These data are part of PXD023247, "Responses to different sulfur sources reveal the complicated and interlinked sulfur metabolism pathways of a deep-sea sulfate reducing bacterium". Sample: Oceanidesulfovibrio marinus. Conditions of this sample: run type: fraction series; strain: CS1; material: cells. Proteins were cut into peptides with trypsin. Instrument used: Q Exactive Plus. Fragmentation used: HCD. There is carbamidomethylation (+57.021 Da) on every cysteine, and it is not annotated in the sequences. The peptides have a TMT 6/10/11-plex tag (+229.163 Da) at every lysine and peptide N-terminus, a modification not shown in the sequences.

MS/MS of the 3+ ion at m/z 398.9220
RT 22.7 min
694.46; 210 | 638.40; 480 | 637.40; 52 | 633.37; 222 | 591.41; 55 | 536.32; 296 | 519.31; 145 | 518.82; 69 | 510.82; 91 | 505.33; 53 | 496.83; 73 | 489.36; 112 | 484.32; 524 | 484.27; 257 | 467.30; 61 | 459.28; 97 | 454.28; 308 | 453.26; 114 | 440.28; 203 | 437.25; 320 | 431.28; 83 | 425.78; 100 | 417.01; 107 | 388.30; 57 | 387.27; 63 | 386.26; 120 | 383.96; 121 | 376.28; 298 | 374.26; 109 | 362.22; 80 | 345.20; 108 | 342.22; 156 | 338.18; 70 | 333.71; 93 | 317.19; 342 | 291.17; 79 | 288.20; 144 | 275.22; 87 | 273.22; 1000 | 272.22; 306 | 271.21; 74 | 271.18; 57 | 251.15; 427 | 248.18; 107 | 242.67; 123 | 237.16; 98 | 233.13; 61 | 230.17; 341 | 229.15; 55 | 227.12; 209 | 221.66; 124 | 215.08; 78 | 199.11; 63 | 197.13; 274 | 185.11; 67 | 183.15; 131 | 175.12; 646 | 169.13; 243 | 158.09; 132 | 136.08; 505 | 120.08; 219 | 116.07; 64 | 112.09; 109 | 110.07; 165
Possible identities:
1. DRPIPVIR (prob. 99%)
Mods: only the fixed ones
Calculated monoisotopic mass: 1193.7447 Da
Mass error: -0.5 ppm
Bond coverage: 6 of 7
Peptide ends: one end was not made by the enzyme
Stretches of unproven order: P3-I4
Annotation: 175.12 y1; 484.32 y4; 251.15 b2 2+; 230.17 tag ion; 454.28 b6 2+; 484.27 b2-NH3; 694.46 y6; 288.20 y2; 158.09 y1-NH3; 242.67 y4 2+; 112.09 immonium R-NH3; 345.20 b1; 425.78 y7 2+; 510.82 b7 2+; 291.17 b3-NH3 2+; 387.27 y3; 467.30 y4-NH3; 271.18 y2-NH3